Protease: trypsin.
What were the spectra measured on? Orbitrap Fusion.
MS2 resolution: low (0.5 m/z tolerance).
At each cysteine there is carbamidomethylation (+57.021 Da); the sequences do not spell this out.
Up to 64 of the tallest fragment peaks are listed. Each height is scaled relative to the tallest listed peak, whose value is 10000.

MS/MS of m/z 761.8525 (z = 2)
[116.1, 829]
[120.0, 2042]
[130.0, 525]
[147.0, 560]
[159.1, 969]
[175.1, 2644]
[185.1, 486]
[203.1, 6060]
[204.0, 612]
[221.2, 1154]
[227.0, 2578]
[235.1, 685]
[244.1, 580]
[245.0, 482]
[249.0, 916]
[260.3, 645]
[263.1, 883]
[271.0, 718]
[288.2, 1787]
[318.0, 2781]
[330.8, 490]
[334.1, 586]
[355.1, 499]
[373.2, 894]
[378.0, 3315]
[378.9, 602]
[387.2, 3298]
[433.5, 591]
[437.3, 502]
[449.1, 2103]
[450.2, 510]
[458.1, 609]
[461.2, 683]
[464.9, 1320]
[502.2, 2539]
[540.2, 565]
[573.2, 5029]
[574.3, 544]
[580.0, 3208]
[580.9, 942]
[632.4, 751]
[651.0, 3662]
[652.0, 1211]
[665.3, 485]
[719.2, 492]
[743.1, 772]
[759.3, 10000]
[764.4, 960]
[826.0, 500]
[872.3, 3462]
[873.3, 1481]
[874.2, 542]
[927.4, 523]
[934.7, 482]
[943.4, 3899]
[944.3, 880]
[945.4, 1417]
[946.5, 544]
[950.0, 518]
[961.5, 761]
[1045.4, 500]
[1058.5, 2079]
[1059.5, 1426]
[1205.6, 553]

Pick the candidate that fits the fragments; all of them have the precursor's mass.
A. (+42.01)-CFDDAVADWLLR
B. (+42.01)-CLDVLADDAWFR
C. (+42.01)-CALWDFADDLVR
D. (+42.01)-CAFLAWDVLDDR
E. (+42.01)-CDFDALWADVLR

E fits best.

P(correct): 99%
Assignments:
* 759.3 = y6
* 203.1 = b1
* 573.2 = y5
* 943.4 = y8
* 651.0 = b5
* 872.3 = y7
* 387.2 = y3
* 580.0 = b4
* 318.0 = b2
* 175.1 = y1
* 502.2 = y4
* 1058.5 = y9
* 120.0 = imm F
* 288.2 = y2
* 873.3 = y7 isotope
* 1059.5 = y9 isotope
* 464.9 = b3
* 652.0 = b5 isotope
* 159.1 = imm W
* 764.4 = b6
* 580.9 = b4 isotope
* 944.3 = y8 isotope
* 271.0 = y2-NH3
* 1205.6 = y10
* 574.3 = y5 isotope